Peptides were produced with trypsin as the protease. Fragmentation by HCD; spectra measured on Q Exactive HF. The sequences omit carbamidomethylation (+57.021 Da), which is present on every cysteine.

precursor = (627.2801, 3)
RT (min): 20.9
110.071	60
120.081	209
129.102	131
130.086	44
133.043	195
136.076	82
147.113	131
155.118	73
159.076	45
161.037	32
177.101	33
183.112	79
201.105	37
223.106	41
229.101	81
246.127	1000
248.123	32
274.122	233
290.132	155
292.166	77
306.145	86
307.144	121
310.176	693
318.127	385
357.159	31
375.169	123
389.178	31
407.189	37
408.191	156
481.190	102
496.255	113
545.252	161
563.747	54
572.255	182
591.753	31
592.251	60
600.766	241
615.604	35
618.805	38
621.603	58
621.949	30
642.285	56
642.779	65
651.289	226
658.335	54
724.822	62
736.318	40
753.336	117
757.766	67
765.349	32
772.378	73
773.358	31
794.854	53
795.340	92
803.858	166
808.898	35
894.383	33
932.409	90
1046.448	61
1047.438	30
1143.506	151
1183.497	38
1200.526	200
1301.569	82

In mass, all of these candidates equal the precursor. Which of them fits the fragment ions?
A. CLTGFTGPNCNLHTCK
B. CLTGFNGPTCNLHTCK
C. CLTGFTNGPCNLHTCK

Answer A: CLTGFTGPNCNLHTCK.

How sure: very high, 99%
Peaks accounted for: 246.127 a2, 600.766 y10^2, 274.122 b2, 651.289 y11^2, 120.081 imm(F), 1200.526 y10, 133.043 a1, 572.255 y9^2, 803.858 y14^2, 545.252 y4, 408.191 y3, 1143.506 y9, 147.113 y1, 129.102 y1-18, 375.169 b3, 307.144 y2, 753.336 y13^2, 795.340 y14-17^2, 932.409 y7, 306.145 int TGF, 1301.569 y11, 772.378 y6, 642.779 y11-17^2, 724.822 y12^2, 1046.448 y8, 110.071 imm(H), 592.251 y10-17^2, 621.603 parent-17^3, 642.285 y11-18^2, 563.747 y9-17^2, 658.335 y5, 794.854 y14-18^2, 159.076 int TG, 130.086 y1-17, 736.318 int PNCNLH, 1183.497 y10-17, 357.159 b3-18